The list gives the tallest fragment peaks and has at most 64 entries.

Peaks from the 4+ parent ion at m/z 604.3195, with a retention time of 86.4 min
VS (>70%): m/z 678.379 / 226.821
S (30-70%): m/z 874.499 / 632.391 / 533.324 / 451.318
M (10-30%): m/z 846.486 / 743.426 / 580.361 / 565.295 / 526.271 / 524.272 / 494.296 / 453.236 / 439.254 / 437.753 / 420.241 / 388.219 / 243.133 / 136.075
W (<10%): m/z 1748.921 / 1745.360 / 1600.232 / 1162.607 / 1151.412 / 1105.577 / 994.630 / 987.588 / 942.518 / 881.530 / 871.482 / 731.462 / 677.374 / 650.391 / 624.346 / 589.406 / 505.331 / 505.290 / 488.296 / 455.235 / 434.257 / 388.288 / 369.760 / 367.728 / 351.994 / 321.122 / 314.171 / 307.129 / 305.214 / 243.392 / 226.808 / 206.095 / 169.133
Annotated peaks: imm Y (136.075); intact tag (305.214); internal VVD (314.171); b1 (420.241); y1 (451.318); a2 (505.331); b2 (533.324); y2 (580.361); b3 (632.391); b4 (731.462); y3 (743.426); b5 (846.486); y4 (871.482); y5 (942.518); y6 (1105.577); b8 (1162.607)
Suggested sequence: (tmtpro)-DLVVDMGQFYAQYEK(tmtpro) (high)
Chemical formula: C98[13C]14H170N20[15N]4O32S
Theoretical neutral mass: 2413.2485 Da
Precursor mass error: +0.2 ppm
Explained intensity: 39%
Bond coverage: 12 of 14
Measured neutral mass: 2413.249 Da
Stretches of unproven order: M6-Q8

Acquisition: Digestion of the proteins employed trypsin. Mass spectrometer: Orbitrap Fusion Lumos.